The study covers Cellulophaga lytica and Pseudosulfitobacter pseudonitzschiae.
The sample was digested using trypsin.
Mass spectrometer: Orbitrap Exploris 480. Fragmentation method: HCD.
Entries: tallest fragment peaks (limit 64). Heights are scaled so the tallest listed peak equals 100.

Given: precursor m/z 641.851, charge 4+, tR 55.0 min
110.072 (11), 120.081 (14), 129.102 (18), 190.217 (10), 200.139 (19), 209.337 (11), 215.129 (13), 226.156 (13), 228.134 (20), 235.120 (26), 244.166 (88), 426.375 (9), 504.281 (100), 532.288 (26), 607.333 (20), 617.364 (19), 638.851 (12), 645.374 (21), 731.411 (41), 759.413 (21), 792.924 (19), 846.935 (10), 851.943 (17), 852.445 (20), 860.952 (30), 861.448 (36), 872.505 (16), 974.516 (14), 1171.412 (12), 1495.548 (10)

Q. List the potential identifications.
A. HPPSLINIFKELESDLNIPYPK (prob. 99%)

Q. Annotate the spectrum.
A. 110.072 (H immonium) | 120.081 (F immonium) | 129.102 (y1-H2O) | 200.139 (internal-IN-CO) | 226.156 (y2-H2O) | 228.134 (internal-IN) | 235.120 (b2) | 244.166 (y2) | 504.281 (y4) | 532.288 (b5) | 617.364 (y5) | 638.851 (b11^2) | 645.374 (b6) | 731.411 (y6) | 759.413 (b7) | 846.935 (y14^2) | 851.943 (b15-H2O^2) | 852.445 (b15-NH3^2) | 860.952 (b15^2) | 861.448 (b15^2 13C) | 872.505 (b8) | 974.516 (b17^2)

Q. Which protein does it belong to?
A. Uracil-DNA glycosylase (ung, F0RC81, Cellulophaga lytica), residues 86 to 107.